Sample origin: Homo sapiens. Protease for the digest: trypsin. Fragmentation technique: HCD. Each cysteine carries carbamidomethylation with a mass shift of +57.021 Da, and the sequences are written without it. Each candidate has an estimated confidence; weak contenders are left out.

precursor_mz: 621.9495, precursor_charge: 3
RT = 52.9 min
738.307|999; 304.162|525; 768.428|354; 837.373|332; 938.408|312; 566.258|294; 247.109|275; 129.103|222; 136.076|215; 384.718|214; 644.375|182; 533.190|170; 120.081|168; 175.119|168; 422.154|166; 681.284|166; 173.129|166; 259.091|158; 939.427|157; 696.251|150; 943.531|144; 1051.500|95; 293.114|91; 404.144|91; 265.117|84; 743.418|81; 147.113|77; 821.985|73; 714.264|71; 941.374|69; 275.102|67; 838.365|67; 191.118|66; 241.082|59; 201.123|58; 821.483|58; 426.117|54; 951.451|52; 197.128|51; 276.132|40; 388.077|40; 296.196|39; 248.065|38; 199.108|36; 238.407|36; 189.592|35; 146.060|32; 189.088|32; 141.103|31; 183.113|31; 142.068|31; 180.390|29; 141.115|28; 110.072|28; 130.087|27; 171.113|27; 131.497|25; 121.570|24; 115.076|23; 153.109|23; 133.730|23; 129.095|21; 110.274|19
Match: EYEEYVLTVGDFDER (near certain)
Chemical formula: C83H118N18O31
Calculated mass: 1862.8210 Da
Precursor error: +3.0 ppm
Matched intensity: 58%
Cleavages seen: 10 of 14
Protein: Retinoblastoma-like protein 1 (RBL1, P28749)
Residues: 305-319
Taxon: Homo sapiens
Order not fixed by the main ion series: E1-Y2, E4-Y5, L7-T8, F12-D13
Peak assignments: [(175.12, "y1+"), (304.16, "y2+"), (566.26, "y4+"), (681.28, "y5+"), (738.31, "y6+"), (837.37, "y7+"), (1051.50, "y9+"), (293.11, "b2+"), (422.15, "b3+"), (714.26, "b5+"), (275.10, "b2-H2O+"), (404.14, "b3-H2O+"), (533.19, "b4-H2O+"), (696.25, "b5-H2O+"), (265.12, "a2+"), (173.13, "int. TV-CO"), (183.11, "int. TV-H2O"), (201.12, "int. TV"), (241.08, "int. EE-H2O"), (259.09, "int. EE"), (120.08, "imm(F)"), (136.08, "imm(Y)")]